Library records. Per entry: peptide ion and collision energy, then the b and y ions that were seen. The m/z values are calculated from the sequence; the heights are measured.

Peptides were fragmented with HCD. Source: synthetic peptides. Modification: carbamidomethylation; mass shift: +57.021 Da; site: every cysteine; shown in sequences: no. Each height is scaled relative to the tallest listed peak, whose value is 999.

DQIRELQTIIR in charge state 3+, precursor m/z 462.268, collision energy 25
175.119	60	y1
201.147	20	y3²⁺
244.093	350	b2
251.671	40	y4²⁺
288.203	180	y2
315.700	20	y5²⁺
321.664	60	b5²⁺
357.177	20	b3
378.206	50	b6²⁺
401.287	220	y3
442.235	60	b7²⁺
492.759	30	b8²⁺
502.335	709	y4
513.278	20	b4
514.814	290	y8²⁺
571.356	999	y9²⁺
630.393	200	y5
635.385	20	y10²⁺
642.321	160	b5
755.405	190	b6
872.520	10	y7
883.463	60	b7
984.511	20	b8

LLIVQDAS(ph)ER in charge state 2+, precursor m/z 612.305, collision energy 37
175.119	370	y1
227.175	999	b2
304.162	140	y2
340.259	160	b3
884.351	80	y7

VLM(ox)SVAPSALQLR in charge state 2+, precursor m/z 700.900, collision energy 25
175.119	20	y1
213.160	40	b2
288.203	20	y2
360.195	130	b3
416.262	20	y3
447.227	80	b4
529.346	10	y4
546.296	130	b5
594.824	150	y11²⁺
617.333	150	b6
651.366	40	y12²⁺
687.415	20	y6
784.468	839	y7
855.505	999	y8
954.573	100	y9
1041.605	220	y10
1188.641	50	y11

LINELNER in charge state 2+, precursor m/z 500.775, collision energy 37
175.119	140	y1
227.175	90	b2
304.162	30	y2
341.218	20	b3
418.204	100	y3
531.289	220	y4
660.331	150	y5
774.374	999	y6
887.458	120	y7

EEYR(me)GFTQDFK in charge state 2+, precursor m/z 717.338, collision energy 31
147.113	240	y1
259.092	20	b2
294.181	619	y2
409.208	100	y3
570.751	70	b9²⁺
588.296	260	y9²⁺
592.273	20	b4
638.314	30	y5
652.817	70	y10²⁺
796.362	70	b6
842.404	70	y7
897.410	90	b7
1025.469	110	b8
1140.496	999	b9
1287.564	130	b10

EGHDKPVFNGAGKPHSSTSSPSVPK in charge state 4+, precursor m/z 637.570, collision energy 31
147.113	130	y1
187.071	60	b2
244.166	999	y2
324.130	70	b3
332.656	10	b6²⁺
343.234	30	y3
382.190	50	b7²⁺
439.157	60	b4
455.725	80	b8²⁺
508.599	20	y16³⁺
512.746	20	b9²⁺
524.595	30	b15³⁺
527.319	50	y5
541.257	30	b10²⁺
546.613	20	y17³⁺
557.280	10	y11²⁺
567.252	60	b5
576.775	30	b11²⁺
595.636	30	y18³⁺
605.807	120	y12²⁺
614.351	20	y6
616.299	10	b18³⁺
645.310	10	b19³⁺
661.009	30	y20³⁺
664.305	10	b6
669.854	10	y13²⁺
674.321	60	b20³⁺
698.365	80	y14²⁺
701.383	70	y7
703.708	20	y21³⁺
733.884	60	y15²⁺
742.050	50	y22³⁺
762.394	260	y16²⁺
763.373	160	b7
786.389	20	b15²⁺
787.736	20	y23³⁺
802.430	60	y8
819.416	150	y17²⁺
829.905	20	b16²⁺
889.463	60	y9
892.950	70	y18²⁺
910.442	40	b8
923.945	10	b18²⁺
942.484	10	y19²⁺
967.461	40	b19²⁺
976.495	80	y10
991.010	20	y20²⁺
1010.977	50	b20²⁺
1024.485	10	b9
1103.020	30	b22²⁺
1113.553	20	y11
1152.543	20	b11
1210.606	80	y12